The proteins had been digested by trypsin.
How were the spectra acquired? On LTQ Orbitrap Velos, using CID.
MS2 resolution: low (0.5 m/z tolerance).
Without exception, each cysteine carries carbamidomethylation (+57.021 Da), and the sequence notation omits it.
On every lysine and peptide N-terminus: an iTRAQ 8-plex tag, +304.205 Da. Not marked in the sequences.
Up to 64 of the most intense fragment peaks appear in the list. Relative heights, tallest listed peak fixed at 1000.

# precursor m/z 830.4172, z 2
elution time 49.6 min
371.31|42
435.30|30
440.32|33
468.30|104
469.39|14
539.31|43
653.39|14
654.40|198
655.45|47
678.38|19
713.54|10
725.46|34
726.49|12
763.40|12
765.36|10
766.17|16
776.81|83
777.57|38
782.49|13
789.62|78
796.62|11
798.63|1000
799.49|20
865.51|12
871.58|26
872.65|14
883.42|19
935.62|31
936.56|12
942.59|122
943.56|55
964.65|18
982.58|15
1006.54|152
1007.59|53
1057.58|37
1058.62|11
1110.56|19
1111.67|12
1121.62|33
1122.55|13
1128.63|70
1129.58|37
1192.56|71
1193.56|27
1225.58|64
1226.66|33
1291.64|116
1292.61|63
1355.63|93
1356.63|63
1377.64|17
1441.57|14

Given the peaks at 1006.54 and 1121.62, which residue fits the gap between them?
Observed 115.08, residue mass 115.03, matched to aspartate (D).

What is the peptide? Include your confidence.
- YADAGTVQDM[Oxidation]LR (99%)

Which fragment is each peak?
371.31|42 [?]
435.30|30 [y(3)]
440.32|33 [a(1)]
468.30|104 [b(1)]
469.39|14 [b(1) isotope]
539.31|43 [b(2)]
653.39|14 [?]
654.40|198 [b(3)]
655.45|47 [b(3) isotope]
678.38|19 [y(5)]
713.54|10 [?]
725.46|34 [b(4)]
726.49|12 [b(4) isotope]
763.40|12 [?]
765.36|10 [?]
766.17|16 [?]
776.81|83 [?]
777.57|38 [?]
782.49|13 [?]
789.62|78 [?]
796.62|11 [?]
798.63|1000 [?]
799.49|20 [?]
865.51|12 [b(6)-18]
871.58|26 [?]
872.65|14 [?]
883.42|19 [?]
935.62|31 [y(8)]
936.56|12 [y(8) isotope]
942.59|122 [?]
943.56|55 [?]
964.65|18 [?]
982.58|15 [b(7)]
1006.54|152 [y(9)]
1007.59|53 [y(9) isotope]
1057.58|37 [?]
1058.62|11 [?]
1110.56|19 [b(8)]
1111.67|12 [b(8) isotope]
1121.62|33 [y(10)]
1122.55|13 [y(10) isotope]
1128.63|70 [?]
1129.58|37 [?]
1192.56|71 [y(11)]
1193.56|27 [y(11) isotope]
1225.58|64 [b(9)]
1226.66|33 [b(9) isotope]
1291.64|116 [?]
1292.61|63 [?]
1355.63|93 [b(10)-17]
1356.63|63 [b(10)-17 isotope]
1377.64|17 [?]
1441.57|14 [?]

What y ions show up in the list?
y3, y5, y8, y9, y10 and y11.

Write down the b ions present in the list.
b1, b2, b3, b4, b7, b8 and b9.